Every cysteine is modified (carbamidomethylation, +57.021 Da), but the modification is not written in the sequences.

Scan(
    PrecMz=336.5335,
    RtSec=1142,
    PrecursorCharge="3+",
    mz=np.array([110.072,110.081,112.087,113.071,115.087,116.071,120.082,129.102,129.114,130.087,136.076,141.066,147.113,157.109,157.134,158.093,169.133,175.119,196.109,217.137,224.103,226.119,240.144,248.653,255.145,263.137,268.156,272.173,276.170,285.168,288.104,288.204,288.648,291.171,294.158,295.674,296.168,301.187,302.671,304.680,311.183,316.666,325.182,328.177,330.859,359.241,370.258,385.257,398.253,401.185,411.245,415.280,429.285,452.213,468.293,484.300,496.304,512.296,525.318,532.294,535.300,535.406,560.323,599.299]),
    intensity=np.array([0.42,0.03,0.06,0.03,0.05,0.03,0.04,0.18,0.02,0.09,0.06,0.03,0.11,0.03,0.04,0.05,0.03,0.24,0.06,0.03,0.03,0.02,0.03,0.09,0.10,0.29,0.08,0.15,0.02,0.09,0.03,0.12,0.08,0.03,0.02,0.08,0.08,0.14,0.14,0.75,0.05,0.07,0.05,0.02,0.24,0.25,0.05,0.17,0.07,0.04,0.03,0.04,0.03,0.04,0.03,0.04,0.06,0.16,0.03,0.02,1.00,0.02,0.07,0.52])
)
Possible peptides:
* RQINHALR | confident, 99%
Mods: none
Elemental formula: C42H74N18O11
Calculated monoisotopic mass: 1006.5784 Da
Precursor mass error: +0.2 ppm
Explained intensity: 30%
Bond coverage: 6 of 7
Neutral mass: 1006.579 Da
Residues whose order the peaks leave open: R1-Q2
Peak identities:
  175.119 y1
  288.204 y2
  359.241 y3
  496.304 y4
  248.653 y4²⁺
  285.168 b2
  398.253 b3
  512.296 b4
  325.182 b5²⁺
  157.109 y1-H2O
  158.093 y1-NH3
  240.144 y4-NH3²⁺
  316.666 b5-NH3²⁺
  129.114 a1
  370.258 a3
  484.300 a4
  330.859 parent-NH3³⁺
  110.072 imm H
  112.087 imm R-NH3

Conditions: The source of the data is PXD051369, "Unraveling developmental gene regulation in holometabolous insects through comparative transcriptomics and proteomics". The sample material stems from Bombyx mori. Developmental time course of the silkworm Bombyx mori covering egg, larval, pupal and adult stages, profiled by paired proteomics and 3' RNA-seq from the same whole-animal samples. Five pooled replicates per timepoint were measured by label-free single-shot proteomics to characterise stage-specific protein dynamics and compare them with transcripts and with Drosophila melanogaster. Sample details: material: whole animal; time: pupa, day 3 post-pupation; stage: pupa. Proteolytic enzyme: trypsin. Tandem mass spectra were obtained on Orbitrap Exploris 480 by means of HCD fragmentation.